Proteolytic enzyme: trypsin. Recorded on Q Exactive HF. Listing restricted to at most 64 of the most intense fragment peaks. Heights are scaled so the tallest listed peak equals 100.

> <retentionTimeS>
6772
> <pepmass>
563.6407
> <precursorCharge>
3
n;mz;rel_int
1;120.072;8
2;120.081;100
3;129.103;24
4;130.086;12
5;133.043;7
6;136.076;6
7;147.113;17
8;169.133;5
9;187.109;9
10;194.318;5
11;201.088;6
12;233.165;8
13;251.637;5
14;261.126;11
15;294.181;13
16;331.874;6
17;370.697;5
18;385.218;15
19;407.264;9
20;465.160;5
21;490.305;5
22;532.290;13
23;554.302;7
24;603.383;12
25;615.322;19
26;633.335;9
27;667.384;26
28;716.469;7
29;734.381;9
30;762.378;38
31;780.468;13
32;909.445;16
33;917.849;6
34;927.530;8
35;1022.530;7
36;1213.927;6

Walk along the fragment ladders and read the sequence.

For precursor m/z 563.6407 and charge 3+: neutral mass 1687.900 Da.

Beginning at water plus a proton (19.018), read the y ions from the C-terminus:
y1 147.113: +128.095 = K
y2 294.181: +147.068 = F
y3 407.264: +113.083 = L/I
y4 554.302: +147.038 = M(+15.99)
y5 667.384: +113.082 = L/I
y6 780.468: +113.084 = L/I
y7 927.530: +147.062 = F
Step from the final y ion to the whole peptide (MH+): 761.38 = an unresolved gap

b series, reading in from the N-terminus, initial value a proton (1.007):
b ion 385.218: +384.211 = an unresolved gap
b ion 532.290: +147.072 = F
b ion 633.335: +101.045 = T
b ion 762.378: +129.043 = E
b ion 909.445: +147.067 = F
b ion 1022.530: +113.085 = L/I

These singly charged ions give only part of the sequence: <384.211>FTEFLLM(+15.99)LFK. L = Leu or Ile.

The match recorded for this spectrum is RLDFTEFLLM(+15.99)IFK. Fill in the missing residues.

384.211 = RLD (calculated 384.212)
Peptide mass: 1687.901 Da (calculated).

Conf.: near certain
Marked peaks: imm. F 120.081, b6 762.378, y5 667.384, y1-H2O 129.103, b5-H2O 615.322, y1 147.113, b7 909.445, b3 385.218, y2 294.181, b4 532.290, y6 780.468, y1-NH3 130.086, y5-CH4SO 603.383, internal-LM(+15.99) 261.126, b5 633.335, a6 734.381, y3 407.264, y7 927.530, y6-CH4SO 716.469, b8 1022.530, y4 554.302, y4-CH4SO 490.305